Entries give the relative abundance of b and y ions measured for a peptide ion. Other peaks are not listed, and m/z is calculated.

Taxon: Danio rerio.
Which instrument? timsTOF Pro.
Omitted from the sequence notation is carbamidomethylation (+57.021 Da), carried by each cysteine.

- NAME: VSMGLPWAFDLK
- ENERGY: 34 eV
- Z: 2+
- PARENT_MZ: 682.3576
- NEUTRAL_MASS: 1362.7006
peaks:
	318.148=347 [b3]
	375.170=102 [b4]
	375.224=521 [y3]
	488.254=490 [b5]
	522.292=633 [y4]
	593.329=275 [y5]
	779.409=623 [y6]
	842.423=214 [b8]
	876.461=1000 [y7]
	1046.567=204 [y9]
	1177.607=112 [y10]
//

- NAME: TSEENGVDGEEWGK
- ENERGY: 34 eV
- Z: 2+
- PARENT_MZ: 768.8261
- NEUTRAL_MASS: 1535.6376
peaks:
	318.130=347 [b3]
	390.214=373 [y3]
	447.172=280 [b4]
	519.256=293 [y4]
	648.299=867 [y5]
	717.305=160 [b7]
	820.347=1000 [y7]
	1090.480=280 [y10]
	1219.523=320 [y11]
//

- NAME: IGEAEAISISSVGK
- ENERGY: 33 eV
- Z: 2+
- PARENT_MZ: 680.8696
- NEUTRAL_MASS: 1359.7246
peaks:
	300.155=152 [b3]
	303.203=225 [y3]
	371.193=295 [b4]
	390.235=131 [y4]
	477.267=275 [y5]
	500.235=332 [b5]
	571.272=324 [b6]
	590.351=275 [y6]
	677.383=1000 [y7]
	684.356=131 [b7]
	790.467=471 [y8]
	861.504=361 [y9]
	884.472=172 [b9]
	990.547=234 [y10]
	1061.584=176 [y11]
	1190.626=45 [y12]
	1247.648=135 [y13]
//

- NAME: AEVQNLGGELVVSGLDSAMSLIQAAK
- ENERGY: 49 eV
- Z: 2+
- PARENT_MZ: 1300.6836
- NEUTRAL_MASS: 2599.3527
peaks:
	289.187=562 [y3]
	417.246=667 [y4]
	530.330=333 [y5]
	542.257=1000 [b5]
	643.414=542 [y6]
	655.341=854 [b6]
	712.362=750 [b7]
	898.427=542 [b9]
	1011.511=854 [b10]
	1296.679=188 [b13]
//

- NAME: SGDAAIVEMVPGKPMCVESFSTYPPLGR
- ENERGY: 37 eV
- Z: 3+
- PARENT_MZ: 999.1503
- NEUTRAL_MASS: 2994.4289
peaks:
	331.125=932 [b4]
	402.162=726 [b5]
	442.277=123 [y4]
	515.246=822 [b6]
	539.330=740 [y5]
	614.314=781 [b7]
	628.321=630 [b13^2]
	702.393=671 [y6]
	742.368=575 [b15^2]
	743.357=904 [b8]
	803.441=370 [y7]
	822.381=671 [y14^2]
	822.383=685 [b16^2]
	870.908=548 [y15^2]
	871.917=466 [b17^2]
	874.398=794 [b9]
	890.473=575 [y8]
	973.466=329 [b10]
	979.955=575 [b19^2]
	1011.992=808 [y18^2]
	1037.542=479 [y9]
	1053.489=343 [b20^2]
	1061.527=479 [y19^2]
	1124.573=438 [y10]
	1127.047=493 [y20^2]
	1127.540=288 [b12]
	1191.568=479 [y21^2]
	1241.102=1000 [y22^2]
	1297.644=521 [y23^2]
	1333.163=123 [y24^2]
//